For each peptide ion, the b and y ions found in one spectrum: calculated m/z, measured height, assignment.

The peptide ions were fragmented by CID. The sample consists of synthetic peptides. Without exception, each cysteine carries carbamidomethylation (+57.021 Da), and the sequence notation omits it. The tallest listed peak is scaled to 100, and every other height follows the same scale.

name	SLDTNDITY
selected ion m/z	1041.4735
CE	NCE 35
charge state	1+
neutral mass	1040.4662
# M/Z|Abundance|Annotation
316.15|2|b3
396.21|1|y3
417.20|5|b4
511.24|1|y4
531.24|9|b5
625.28|5|y5
646.27|26|b6
726.33|5|y6
759.35|100|b7
841.36|6|y7
860.40|70|b8
954.44|1|y8
//

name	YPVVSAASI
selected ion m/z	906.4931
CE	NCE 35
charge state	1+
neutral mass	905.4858
# M/Z|Abundance|Annotation
261.12|2|b2
290.17|1|y3
360.19|14|b3
361.21|1|y4
448.24|4|y5
459.26|39|b4
546.29|21|b5
547.31|19|y6
617.33|51|b6
646.38|2|y7
688.37|100|b7
743.43|4|y8
775.40|45|b8
//

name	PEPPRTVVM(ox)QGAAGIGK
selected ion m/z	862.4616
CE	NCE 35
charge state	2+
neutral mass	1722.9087
# M/Z|Abundance|Annotation
317.22|1|y3
324.16|1|b3
351.20|1|y8^2+
374.24|2|y4
421.21|1|b4
445.28|2|y5
474.25|1|y10^2+
512.27|1|b9^2+
516.31|1|y6
573.34|2|y7
574.31|1|y12^2+
576.30|1|b10^2+
577.31|1|b5
640.33|1|b12^2+
652.36|1|y13^2+
675.85|2|b13^2+
678.36|1|b6
700.89|1|y14^2+
701.39|1|y8
704.36|6|b14^2+
749.41|100|y15^2+
760.90|6|b15^2+
777.43|2|b7
789.41|3|b16^2+
813.94|3|y16^2+
848.43|4|y9
876.49|4|b8
947.50|1|y10
1023.53|2|b9
1046.57|1|y11
1147.61|1|y12
1151.59|2|b10
1208.61|1|b11
1279.65|2|b12
1303.72|1|y13
1350.68|3|b13
1400.77|1|y14
1407.70|1|b14
1497.82|1|y15
1520.79|2|b15
1577.81|1|b16
1626.86|1|y16
//

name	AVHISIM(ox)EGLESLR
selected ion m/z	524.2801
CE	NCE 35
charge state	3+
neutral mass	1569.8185
# M/Z|Abundance|Annotation
171.11|1|b2
175.12|5|y1
188.12|1|y3^2+
211.13|1|b4^2+
252.64|2|y4^2+
288.20|7|y2
308.17|2|b3
309.18|6|y5^2+
311.19|1|b6^2+
337.70|3|y6^2+
375.24|39|y3
384.71|27|b7^2+
402.22|6|y7^2+
421.26|4|b4
449.23|32|b8^2+
475.73|24|y8^2+
477.74|47|b9^2+
504.28|100|y4
508.29|6|b5
534.28|29|b10^2+
575.79|6|y10^2+
598.80|35|b11^2+
617.36|38|y5
621.37|10|b6
632.33|3|y11^2+
642.32|10|b12^2+
674.38|24|y6
698.86|2|b13^2+
700.86|4|y12^2+
750.40|1|y13^2+
768.41|9|b7
803.43|29|y7
897.45|6|b8
950.46|1|y8
954.47|20|b9
1067.56|2|b10
//

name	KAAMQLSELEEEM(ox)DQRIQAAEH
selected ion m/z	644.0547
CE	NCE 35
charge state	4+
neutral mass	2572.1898
# M/Z|Abundance|Annotation
200.14|1|b2
214.10|1|y4^2+
265.64|1|b5^2+
271.18|3|b3
275.48|1|y7^3+
278.13|4|y5^2+
285.12|3|y2
322.18|1|b6^2+
334.67|3|y6^2+
356.16|7|y3
356.51|7|y9^3+
365.70|7|b7^2+
402.22|10|b4
405.52|4|y10^3+
412.72|21|y7^2+
427.19|15|y4
430.22|9|b8^2+
448.54|9|y11^3+
476.75|12|y8^2+
486.76|19|b9^2+
491.55|7|y12^3+
530.28|12|b5
534.27|2|y9^2+
534.57|28|y13^3+
551.28|28|b10^2+
555.25|26|y5
572.26|29|y14^3+
607.78|44|y10^2+
615.28|29|y15^3+
615.81|29|b11^2+
635.96|29|b16^3+
668.34|17|y6
672.30|39|y11^2+
673.66|27|b17^3+
680.33|15|b12^2+
681.98|7|y17^3+
716.34|21|b18^3+
730.39|11|b7
736.83|100|y12^2+
740.02|20|b19^3+
753.84|13|b13^2+
763.70|8|b20^3+
768.35|8|y19^3+
801.35|87|y13^2+
806.71|7|b21^3+
811.36|11|b14^2+
824.44|3|y7
857.89|40|y14^2+
859.43|31|b8
875.39|13|b15^2+
922.41|16|y15^2+
952.50|3|y8
953.44|27|b16^2+
965.93|6|y16^2+
972.52|9|b9
1009.98|7|b17^2+
1022.47|1|y17^2+
1067.52|1|y9
1086.50|1|y18^2+
1101.56|6|b10
1109.53|4|b19^2+
1152.02|1|y19^2+
1187.54|1|y20^2+
1209.57|1|b21^2+
1230.60|3|b11
1343.60|1|y11
1359.65|1|b12
//

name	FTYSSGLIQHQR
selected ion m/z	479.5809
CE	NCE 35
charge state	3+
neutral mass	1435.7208
# M/Z|Abundance|Annotation
152.09|1|y2^2+
175.12|1|y1
249.12|14|b2
284.65|1|y4^2+
303.18|1|y2
341.19|1|y5^2+
397.74|1|y6^2+
412.19|1|b3
426.25|4|y7^2+
440.24|2|y3
469.76|5|y8^2+
499.22|1|b4
513.28|14|y9^2+
568.30|3|y4
586.25|5|b5
594.81|100|y10^2+
631.81|1|b11^2+
643.27|1|b6
645.33|21|y11^2+
681.38|1|y5
756.36|1|b7
794.46|1|y6
851.48|1|y7
869.44|1|b8
938.52|1|y8
997.50|1|b9
1025.55|1|y9
//

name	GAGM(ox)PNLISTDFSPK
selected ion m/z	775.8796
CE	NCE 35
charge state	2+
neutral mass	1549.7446
# M/Z|Abundance|Annotation
244.17|5|y2
331.20|4|y3
333.12|22|b4
391.19|1|y7^2+
430.18|1|b5
478.27|9|y4
504.27|1|y9^2+
544.22|3|b6
561.30|1|y10^2+
593.29|8|y5
609.82|23|y11^2+
657.30|7|b7
683.34|11|y12^2+
694.34|7|y6
711.85|11|y13^2+
747.37|5|y14^2+
770.39|1|b8
781.37|18|y7
857.42|2|b9
894.46|27|y8
958.47|2|b10
1007.54|8|y9
1073.49|8|b11
1121.58|4|y10
1218.64|100|y11
1220.56|6|b12
1307.59|5|b13
1365.67|1|y12
1404.65|1|b14
1422.69|1|y13
//

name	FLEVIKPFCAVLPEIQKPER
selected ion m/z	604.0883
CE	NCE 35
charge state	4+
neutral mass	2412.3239
# M/Z|Abundance|Annotation
175.12|1|y1
201.11|1|y3^2+
257.49|1|y6^3+
261.16|5|b2
265.16|1|y4^2+
300.50|1|y7^3+
304.16|1|y2
329.19|1|y5^2+
370.55|1|y9^3+
385.73|1|y6^2+
390.20|2|b3
401.21|1|y3
414.25|1|b7^2+
427.25|1|y11^3+
450.25|1|y7^2+
480.59|1|y12^3+
489.27|3|b4
498.78|4|y8^2+
529.31|1|y4
555.32|3|y9^2+
561.97|2|y14^3+
567.80|2|b9^2+
604.67|1|y15^3+
604.85|1|y10^2+
640.37|3|y11^2+
642.36|17|y16^3+
657.37|1|y5
675.38|19|y17^3+
704.06|1|b18^3+
709.40|1|b12^2+
718.40|100|y18^3+
720.39|2|y12^2+
730.45|1|b6
756.09|3|y19^3+
757.93|1|b13^2+
770.45|1|y6
793.92|1|y13^2+
822.45|1|b14^2+
827.50|1|b7
842.45|3|y14^2+
899.49|1|y7
906.50|1|y15^2+
974.57|1|b8
996.55|1|y8
1055.59|1|b18^2+
1109.63|1|y9
1134.60|1|b9
1205.64|1|b10
1304.71|1|b11
1417.79|1|b12
//

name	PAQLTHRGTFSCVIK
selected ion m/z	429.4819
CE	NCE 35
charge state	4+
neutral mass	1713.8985
# M/Z|Abundance|Annotation
130.60|18|y2^2+
147.11|32|y1
169.10|14|b2
180.14|3|y3^2+
260.15|47|y4^2+
260.20|47|y2
297.16|25|b3
303.67|12|y5^2+
321.51|25|b9^3+
324.68|7|b6^2+
356.53|5|y9^3+
359.27|50|y3
370.53|30|b10^3+
377.20|18|y6^2+
399.54|53|b11^3+
402.21|42|y10^3+
402.73|42|b7^2+
410.24|49|b4
427.73|1|y7^2+
431.24|1|b8^2+
435.90|6|y11^3+
456.24|8|y8^2+
473.59|37|y12^3+
481.76|40|b9^2+
511.29|25|b5
516.28|20|y13^3+
519.30|62|y4
523.60|17|b14^3+
534.29|48|y9^2+
539.96|100|y14^3+
555.30|51|b10^2+
598.81|35|b11^2+
602.82|62|y10^2+
606.33|47|y5
648.35|3|b6
653.34|29|y11^2+
678.83|59|b12^2+
709.88|29|y12^2+
728.36|65|b13^2+
753.40|7|y6
804.45|1|b7
809.43|1|y14^2+
854.44|1|y7
911.47|1|y8
962.52|1|b9
1196.62|1|b11
//